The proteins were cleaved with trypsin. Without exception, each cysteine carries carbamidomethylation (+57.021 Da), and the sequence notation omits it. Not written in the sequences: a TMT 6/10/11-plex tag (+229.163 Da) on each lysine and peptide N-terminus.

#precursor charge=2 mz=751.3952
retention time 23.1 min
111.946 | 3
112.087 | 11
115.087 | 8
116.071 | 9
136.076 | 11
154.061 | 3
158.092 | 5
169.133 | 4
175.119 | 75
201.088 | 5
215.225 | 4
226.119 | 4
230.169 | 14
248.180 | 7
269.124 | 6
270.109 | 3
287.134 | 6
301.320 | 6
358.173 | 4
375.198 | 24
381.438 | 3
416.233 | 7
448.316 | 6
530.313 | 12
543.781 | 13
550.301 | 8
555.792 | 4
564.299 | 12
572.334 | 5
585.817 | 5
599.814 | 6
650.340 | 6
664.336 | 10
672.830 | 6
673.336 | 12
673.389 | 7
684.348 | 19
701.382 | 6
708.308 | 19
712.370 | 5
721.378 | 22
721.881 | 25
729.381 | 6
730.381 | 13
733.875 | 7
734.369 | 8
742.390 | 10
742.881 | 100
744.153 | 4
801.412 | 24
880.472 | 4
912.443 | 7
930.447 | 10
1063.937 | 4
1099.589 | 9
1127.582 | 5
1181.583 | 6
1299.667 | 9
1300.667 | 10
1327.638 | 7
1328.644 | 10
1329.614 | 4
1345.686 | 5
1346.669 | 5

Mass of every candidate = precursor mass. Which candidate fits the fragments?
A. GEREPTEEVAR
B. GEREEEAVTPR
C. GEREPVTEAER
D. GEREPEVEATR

Chosen: C (GEREPVTEAER).

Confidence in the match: very strong
Matched peaks:
| m/z | ion |
|---|---|
| 112.087 | imm. R-NH3 |
| 158.092 | y1-NH3 |
| 175.119 | y1 |
| 201.088 | int. EA |
| 230.169 | whole tag |
| 287.134 | y2-NH3 |
| 358.173 | y3-NH3 |
| 375.198 | y3 |
| 416.233 | b2 |
| 543.781 | y9++ |
| 555.792 | b8-NH3++ |
| 564.299 | b8++ |
| 572.334 | b3 |
| 599.814 | b9++ |
| 664.336 | b10++ |
| 684.348 | b4-NH3 |
| 701.382 | b4 |
| 742.390 | precursor-H2O++ |
| 742.881 | precursor-NH3++ |
| 801.412 | y7 |
| 880.472 | b6-NH3 |
| 912.443 | y8-H2O |
| 930.447 | y8 |
| 1099.589 | a8 |
| 1127.582 | b8 |
| 1181.583 | b9-NH3 |